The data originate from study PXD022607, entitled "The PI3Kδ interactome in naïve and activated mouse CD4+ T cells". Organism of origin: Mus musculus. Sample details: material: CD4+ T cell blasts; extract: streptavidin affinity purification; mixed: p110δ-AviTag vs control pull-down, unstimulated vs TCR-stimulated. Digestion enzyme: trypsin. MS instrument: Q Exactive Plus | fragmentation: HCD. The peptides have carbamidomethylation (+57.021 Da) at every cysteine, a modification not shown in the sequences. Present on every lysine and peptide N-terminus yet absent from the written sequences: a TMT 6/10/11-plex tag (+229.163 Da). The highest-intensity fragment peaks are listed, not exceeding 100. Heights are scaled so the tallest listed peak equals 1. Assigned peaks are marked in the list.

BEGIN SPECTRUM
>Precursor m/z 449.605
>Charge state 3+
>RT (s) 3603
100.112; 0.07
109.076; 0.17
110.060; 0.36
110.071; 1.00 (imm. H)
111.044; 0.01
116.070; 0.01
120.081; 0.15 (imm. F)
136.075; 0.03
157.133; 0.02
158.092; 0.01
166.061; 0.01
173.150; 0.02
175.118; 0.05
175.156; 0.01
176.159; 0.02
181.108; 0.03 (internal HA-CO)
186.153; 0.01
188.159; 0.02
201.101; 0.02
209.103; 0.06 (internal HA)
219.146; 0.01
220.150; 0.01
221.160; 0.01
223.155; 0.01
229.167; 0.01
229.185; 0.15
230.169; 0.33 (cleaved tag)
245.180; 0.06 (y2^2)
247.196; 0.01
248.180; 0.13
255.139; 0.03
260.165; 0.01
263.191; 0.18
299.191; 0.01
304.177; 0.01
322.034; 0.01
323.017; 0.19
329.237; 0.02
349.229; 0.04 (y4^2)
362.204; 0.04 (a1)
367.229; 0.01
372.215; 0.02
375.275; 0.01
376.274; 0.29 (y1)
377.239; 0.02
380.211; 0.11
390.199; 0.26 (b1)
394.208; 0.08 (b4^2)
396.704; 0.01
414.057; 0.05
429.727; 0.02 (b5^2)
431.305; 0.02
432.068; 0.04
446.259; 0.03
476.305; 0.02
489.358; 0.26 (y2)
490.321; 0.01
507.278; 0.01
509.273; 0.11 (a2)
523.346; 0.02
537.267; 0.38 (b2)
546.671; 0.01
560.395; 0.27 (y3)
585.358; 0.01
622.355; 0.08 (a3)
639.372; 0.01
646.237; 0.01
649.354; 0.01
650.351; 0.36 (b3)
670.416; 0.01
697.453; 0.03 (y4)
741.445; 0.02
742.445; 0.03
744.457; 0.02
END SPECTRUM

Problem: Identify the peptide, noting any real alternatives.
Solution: CFLHALK
Chance of being right: 99%

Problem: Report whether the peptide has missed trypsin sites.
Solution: No missed sites.

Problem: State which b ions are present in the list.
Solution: b1, b2, b3, b4 and b5.

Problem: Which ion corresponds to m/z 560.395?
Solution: The ion at m/z 560.395 is y3, corresponding to the last 3 residues (ALK), charge 1+.